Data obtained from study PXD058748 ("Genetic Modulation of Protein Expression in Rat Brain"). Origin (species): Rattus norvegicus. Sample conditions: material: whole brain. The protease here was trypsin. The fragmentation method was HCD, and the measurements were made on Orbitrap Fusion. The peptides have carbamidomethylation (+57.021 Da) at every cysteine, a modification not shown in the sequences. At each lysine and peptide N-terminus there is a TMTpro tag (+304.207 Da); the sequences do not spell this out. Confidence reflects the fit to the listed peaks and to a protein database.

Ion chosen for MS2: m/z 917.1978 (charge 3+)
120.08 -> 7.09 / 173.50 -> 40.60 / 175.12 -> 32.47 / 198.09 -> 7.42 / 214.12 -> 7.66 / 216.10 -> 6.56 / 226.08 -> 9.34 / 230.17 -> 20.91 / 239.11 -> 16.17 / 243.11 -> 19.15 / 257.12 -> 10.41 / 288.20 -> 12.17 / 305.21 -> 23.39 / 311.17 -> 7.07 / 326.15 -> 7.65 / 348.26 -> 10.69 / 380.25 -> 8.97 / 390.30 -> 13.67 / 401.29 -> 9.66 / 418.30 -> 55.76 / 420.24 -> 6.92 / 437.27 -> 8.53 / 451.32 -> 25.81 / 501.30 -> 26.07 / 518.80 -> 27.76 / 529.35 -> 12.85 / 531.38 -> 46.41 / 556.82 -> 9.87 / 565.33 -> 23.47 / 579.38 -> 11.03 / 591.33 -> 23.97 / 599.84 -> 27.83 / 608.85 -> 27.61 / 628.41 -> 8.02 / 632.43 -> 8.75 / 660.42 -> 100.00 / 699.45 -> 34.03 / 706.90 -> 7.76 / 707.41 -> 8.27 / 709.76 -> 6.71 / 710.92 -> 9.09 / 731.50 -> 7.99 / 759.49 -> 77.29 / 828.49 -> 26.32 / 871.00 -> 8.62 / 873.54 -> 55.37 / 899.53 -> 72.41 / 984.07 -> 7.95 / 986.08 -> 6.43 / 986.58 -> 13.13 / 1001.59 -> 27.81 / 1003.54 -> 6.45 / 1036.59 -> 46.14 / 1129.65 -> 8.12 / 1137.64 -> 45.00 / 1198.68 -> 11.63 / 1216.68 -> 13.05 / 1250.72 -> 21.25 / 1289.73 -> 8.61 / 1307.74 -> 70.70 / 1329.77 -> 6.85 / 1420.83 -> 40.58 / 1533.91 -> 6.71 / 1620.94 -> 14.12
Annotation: y1 +R at 175.12, y2 +L at 288.20, y3 +L at 401.29, y4 +Q at 529.35, y5 +V at 628.41, y6 +A at 699.45, y7 +E at 828.49, y8 +A at 899.53, y9 +H at 1036.59, y9++ at 518.80, y10 +T at 1137.64, y11 +L at 1250.72, y12 +G at 1307.74, y13 +L at 1420.83, y13++ at 710.92, y14 +L at 1533.91, y15 +S at 1620.94, b1 +L at 418.30, b2 +L at 531.38, b3 +E at 660.42, b4 +V at 759.49, b5 +N at 873.54, b6 +Q at 1001.59, b7 +Q at 1129.65, b8 +S at 1216.68, b9 +L at 1329.77, y12-H2O at 1289.73, b8-H2O at 1198.68, a1 at 390.30, a3 at 632.43, a4 at 731.50, internal QS-H2O at 198.09, internal VN at 214.12, internal QS at 216.10, internal TH at 239.11, internal NQ at 243.11, internal QQ at 257.12, tag ion at 305.21
Candidates, best first:
1. LLEVNQQSLLGLTHAEAVQLLR - 99%
Mods: only the fixed ones
Calculated mass: 2748.5823 Da
Mass error: -3.9 ppm
Cleavages seen: 21 of 21
Order not shown by the fragments: none